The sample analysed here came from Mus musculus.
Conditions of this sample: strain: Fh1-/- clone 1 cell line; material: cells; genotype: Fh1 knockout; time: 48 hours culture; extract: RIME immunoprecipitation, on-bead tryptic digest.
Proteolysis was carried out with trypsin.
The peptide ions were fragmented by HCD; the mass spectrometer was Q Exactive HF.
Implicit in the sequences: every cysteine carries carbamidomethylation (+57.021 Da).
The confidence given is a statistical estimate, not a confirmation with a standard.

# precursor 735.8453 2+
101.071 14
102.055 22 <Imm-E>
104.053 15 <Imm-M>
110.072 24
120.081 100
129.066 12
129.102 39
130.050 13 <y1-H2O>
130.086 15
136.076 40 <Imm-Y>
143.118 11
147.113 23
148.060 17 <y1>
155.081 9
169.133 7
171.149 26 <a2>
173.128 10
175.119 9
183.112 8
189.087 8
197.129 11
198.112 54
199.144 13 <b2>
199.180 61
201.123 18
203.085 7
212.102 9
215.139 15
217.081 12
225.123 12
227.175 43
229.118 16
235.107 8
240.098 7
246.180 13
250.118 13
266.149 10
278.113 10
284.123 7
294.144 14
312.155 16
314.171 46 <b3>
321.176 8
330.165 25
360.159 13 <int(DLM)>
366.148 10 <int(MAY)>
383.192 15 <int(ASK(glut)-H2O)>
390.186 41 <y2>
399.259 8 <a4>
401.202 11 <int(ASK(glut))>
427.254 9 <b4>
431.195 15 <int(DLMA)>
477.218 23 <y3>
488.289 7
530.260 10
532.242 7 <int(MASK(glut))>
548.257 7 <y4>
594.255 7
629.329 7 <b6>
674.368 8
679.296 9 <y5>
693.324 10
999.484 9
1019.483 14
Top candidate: VVDLMAYMASK(glut)E
Posterior probability: 90%
Mods: glutarylation on K11
Elemental formula: C64H103N13O22S2
Theoretical neutral mass: 1469.6782 Da
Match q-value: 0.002
Residues whose order the peaks leave open: M5-A6